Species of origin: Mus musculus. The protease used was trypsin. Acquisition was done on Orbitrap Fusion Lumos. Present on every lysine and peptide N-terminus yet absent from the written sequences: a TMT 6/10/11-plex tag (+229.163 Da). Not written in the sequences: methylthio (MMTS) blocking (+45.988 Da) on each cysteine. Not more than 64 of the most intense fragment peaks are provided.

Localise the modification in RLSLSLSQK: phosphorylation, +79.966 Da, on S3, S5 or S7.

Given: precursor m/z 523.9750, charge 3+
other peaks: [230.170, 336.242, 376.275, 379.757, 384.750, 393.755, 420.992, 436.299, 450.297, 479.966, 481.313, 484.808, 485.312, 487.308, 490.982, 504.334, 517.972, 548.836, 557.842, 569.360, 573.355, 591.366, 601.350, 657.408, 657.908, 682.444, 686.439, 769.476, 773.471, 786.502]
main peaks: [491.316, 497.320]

S7 is the modified position, so the peptide reads RLSLSLS(ph)QK. The site that agrees with b5++ at 393.755, b6++ at 450.297 and b5 at 786.502 is S7 and not S5. There is a fit between b5++ at 393.755, b6++ at 450.297 and b5 at 786.502 and S7, and none between b5++ at 393.755, b6++ at 450.297 and b5 at 786.502 and S3.

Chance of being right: 0.98
Interpreted peaks: 230.170 = tag ion; 376.275 = y1; 384.750 = b5-H2O++; 393.755 = b5++; 450.297 = b6++; 484.808 = b7-H3PO4++; 487.308 = y2-NH3; 491.316 = parent-H3PO4+++; 504.334 = y2; 517.972 = parent-H2O+++; 548.836 = b8-H3PO4++; 569.360 = b3-NH3; 573.355 = y3-H3PO4; 682.444 = b4-NH3; 686.439 = y4-H3PO4; 769.476 = b5-NH3; 773.471 = y5-H3PO4; 786.502 = b5